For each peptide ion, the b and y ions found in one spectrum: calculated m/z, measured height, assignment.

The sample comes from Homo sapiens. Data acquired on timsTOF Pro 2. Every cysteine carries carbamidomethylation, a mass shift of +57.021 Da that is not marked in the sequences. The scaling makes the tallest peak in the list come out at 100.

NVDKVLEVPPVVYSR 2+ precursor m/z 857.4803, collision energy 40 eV
329.146 55 b3
425.214 70 y3
457.241 26 b4
524.283 62 y4
556.309 62 b5
623.351 12 y5
669.393 70 b6
720.404 24 y6
798.436 35 b7
817.457 100 y7
897.504 71 b8
916.525 36 y8
1045.568 65 y9
1158.652 85 y10
1257.720 53 y11
1289.746 52 b12
1500.842 11 y13

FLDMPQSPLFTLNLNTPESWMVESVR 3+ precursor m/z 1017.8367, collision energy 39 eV
361.219 36 y3
376.187 71 b3
490.262 25 y4
497.245 34 y8^2
507.227 51 b4
589.330 63 y5
604.280 16 b5
610.292 100 y10^2
660.816 23 y11^2
717.838 38 y12^2
720.371 38 y6
732.339 29 b6
774.380 47 y13^2
819.371 40 b7
887.943 33 y15^2
906.450 19 y7
916.423 32 b8
993.482 29 y8
1029.507 28 b9
1117.070 36 y19^2
1160.586 8 y20^2
1176.576 18 b10
1219.578 78 y10
1224.615 18 y21^2
1273.141 8 y22^2
1277.623 17 b11
1320.625 15 y11
1338.662 47 y23^2
1390.708 14 b12
1434.668 8 y12
1547.752 8 y13
1617.834 7 b14
1661.795 7 y14

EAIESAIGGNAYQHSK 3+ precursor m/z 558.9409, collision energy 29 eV
371.204 100 y3
443.214 11 b4
452.717 57 y8^2
481.228 58 y9^2
499.262 24 y4
530.246 38 b5
537.770 70 y10^2
573.289 28 y11^2
601.283 19 b6
616.805 59 y12^2
662.326 53 y5
681.326 56 y13^2
721.339 10 b14^2
733.363 20 y6
764.855 35 b15^2
828.410 27 b9
847.406 37 y7
904.427 34 y8
961.449 48 y9
1232.602 21 y12

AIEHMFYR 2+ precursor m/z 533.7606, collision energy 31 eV
338.182 17 y2
451.230 42 b4
485.251 32 y3
582.270 39 b5
616.291 100 y4
753.350 11 y5
882.393 9 y6

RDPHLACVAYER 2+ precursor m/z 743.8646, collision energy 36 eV
272.135 100 b2
304.162 29 y2
467.225 71 y3
538.262 49 y4
619.331 36 b5
637.330 16 y5
797.361 13 y6
981.482 17 y8
1020.504 32 b9
1215.594 88 y10
1312.610 83 b11

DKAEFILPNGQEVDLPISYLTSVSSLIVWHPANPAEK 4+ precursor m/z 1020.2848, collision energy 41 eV
591.277 9 b5
607.314 32 b11^2
671.836 28 b12^2
704.361 24 b6
726.378 45 y7
731.396 21 y13^2
774.912 35 y14^2
778.883 42 b14^2
817.445 30 b7
835.425 100 b15^2
863.437 24 y8
918.486 29 y17^2
975.028 24 y18^2
1028.541 23 b9
1049.516 21 y9
1056.560 60 y19^2
1085.563 13 b10
1122.083 31 b20^2
1148.585 9 y10
1156.618 34 y21^2
1205.144 65 y22^2
1261.669 22 y11
1319.200 9 y24^2
1342.664 10 b12
1368.734 39 y25^2

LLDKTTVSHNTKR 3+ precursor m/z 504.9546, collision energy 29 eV
371.701 100 y6^2
522.283 38 y9^2
672.393 68 b6
742.395 47 y6
841.464 100 y7
942.512 21 y8
1043.559 58 y9

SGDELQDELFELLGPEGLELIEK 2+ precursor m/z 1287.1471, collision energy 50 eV
389.239 80 y3
630.273 92 b6
631.366 62 y5
744.450 17 y6
745.300 67 b7
801.472 41 y7
1027.567 78 y9
1084.589 100 y10
1134.495 50 b10
1197.672 50 y11
1263.538 41 b11
1310.757 17 y12
1376.622 17 b12
1439.799 66 y13
1489.706 66 b13
1586.868 31 y14

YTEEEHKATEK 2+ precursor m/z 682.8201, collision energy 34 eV
265.118 63 b2
377.203 57 y3
394.161 36 b3
448.240 100 y4
523.203 60 b4
576.335 79 y5
652.246 71 b5
713.394 28 y6
789.305 55 b6
842.437 72 y7
917.400 70 b7
971.479 92 y8
1089.485 28 b9
1100.522 57 y9
1201.570 60 y10
1218.527 26 b10

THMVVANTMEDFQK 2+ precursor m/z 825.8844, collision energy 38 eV
239.114 21 b2
370.154 59 b3
422.240 55 y3
469.223 70 b4
537.267 68 y4
568.291 50 b5
639.328 61 b6
666.309 9 y5
797.350 37 y6
854.419 22 b8
898.398 10 y7
985.459 13 b9
1012.440 9 y8
1083.478 18 y9
1114.502 18 b10
1182.546 100 y10
1229.529 21 b11
1281.614 18 y11
1412.655 27 y12